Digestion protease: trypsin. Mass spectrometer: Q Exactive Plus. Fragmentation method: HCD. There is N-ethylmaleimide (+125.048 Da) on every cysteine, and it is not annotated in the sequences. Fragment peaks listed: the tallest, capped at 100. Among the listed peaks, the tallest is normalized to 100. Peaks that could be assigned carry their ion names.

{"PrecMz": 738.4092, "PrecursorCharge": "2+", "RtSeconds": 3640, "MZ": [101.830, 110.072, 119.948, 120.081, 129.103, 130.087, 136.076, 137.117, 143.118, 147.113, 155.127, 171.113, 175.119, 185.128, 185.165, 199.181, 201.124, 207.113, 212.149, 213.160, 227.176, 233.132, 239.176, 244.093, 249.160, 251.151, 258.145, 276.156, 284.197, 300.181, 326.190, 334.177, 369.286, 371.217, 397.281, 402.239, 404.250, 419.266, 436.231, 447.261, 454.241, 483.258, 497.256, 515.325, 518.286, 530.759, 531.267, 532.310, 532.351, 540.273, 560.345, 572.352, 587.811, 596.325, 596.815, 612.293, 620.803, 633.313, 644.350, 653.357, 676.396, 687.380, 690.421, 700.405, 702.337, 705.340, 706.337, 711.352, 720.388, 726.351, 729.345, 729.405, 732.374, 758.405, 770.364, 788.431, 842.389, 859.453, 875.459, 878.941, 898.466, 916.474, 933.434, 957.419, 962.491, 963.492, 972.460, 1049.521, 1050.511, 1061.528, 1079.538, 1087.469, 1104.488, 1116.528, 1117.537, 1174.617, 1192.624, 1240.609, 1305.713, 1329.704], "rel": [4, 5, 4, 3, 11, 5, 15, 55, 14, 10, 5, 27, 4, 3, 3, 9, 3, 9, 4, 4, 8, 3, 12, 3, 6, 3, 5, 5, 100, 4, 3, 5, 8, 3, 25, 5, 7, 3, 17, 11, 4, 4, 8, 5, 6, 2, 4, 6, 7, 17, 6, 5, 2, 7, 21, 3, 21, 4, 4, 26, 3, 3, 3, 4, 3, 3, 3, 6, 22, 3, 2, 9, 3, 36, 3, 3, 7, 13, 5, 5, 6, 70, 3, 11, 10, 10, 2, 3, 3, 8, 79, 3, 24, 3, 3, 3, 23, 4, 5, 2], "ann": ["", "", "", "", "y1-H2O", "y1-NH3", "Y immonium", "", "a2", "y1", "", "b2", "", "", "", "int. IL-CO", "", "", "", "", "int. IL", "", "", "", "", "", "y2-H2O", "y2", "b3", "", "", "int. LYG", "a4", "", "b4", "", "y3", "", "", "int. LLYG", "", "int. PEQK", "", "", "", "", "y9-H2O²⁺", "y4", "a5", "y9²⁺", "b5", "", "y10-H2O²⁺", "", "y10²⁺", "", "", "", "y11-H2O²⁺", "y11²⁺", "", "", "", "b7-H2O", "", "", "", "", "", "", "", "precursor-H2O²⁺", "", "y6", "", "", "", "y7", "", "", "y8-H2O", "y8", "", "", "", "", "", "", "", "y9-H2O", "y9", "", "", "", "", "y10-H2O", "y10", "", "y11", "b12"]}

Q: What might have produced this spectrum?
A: GILLYGTPEQKEK
Confidence: 0.99
Lower-ranked matches: none in contention

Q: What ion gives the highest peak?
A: m/z 284.197 is assigned as b3, that is, the first 3 residues (GIL), charge 1+.

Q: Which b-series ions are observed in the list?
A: b2, b3, b4, b5 and b12.

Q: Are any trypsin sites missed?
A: Missed sites: 1, after K11.